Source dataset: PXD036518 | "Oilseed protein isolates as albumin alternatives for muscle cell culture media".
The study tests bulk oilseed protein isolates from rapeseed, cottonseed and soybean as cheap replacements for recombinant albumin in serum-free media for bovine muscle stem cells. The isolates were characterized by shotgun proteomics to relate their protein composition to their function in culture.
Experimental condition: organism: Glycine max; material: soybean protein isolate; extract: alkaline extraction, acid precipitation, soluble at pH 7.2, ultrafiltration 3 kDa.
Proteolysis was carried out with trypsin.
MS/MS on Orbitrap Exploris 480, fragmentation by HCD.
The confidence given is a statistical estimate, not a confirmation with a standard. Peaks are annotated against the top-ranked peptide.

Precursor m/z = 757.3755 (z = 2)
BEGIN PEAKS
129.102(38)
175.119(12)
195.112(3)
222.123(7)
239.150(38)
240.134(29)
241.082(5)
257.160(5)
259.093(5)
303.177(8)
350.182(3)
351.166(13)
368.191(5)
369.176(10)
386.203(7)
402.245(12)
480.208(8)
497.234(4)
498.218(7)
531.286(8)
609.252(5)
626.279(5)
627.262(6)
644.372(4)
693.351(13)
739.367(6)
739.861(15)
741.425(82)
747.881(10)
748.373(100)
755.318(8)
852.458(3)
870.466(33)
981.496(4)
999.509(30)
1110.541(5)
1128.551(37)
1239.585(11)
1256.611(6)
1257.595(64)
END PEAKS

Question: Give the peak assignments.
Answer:
- y1, 175.119
- y2, 303.177
- y3, 402.245
- y4, 531.286
- y5, 644.372
- y6, 741.425
- y7, 870.466
- y8, 999.509
- y9, 1128.551
- y10, 1257.595
- y11++, 693.351
- b2, 257.160
- b3, 386.203
- y7-H2O, 852.458
- y8-H2O, 981.496
- y9-H2O, 1110.541
- y10-H2O, 1239.585
- b2-H2O, 239.150
- b2-NH3, 240.134
- b3-H2O, 368.191
- b3-NH3, 369.176
- b4-H2O, 497.234
- b4-NH3, 498.218
- b5-H2O, 626.279
- b5-NH3, 627.262
- b6-H2O, 755.318
- parent-H2O++, 748.373
- int Q[Deamidated]E-H2O, 241.082
- int Q[Deamidated]E, 259.093

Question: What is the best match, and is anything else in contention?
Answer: QKQ[Deamidated]EEEPLEVQR, probability 0.99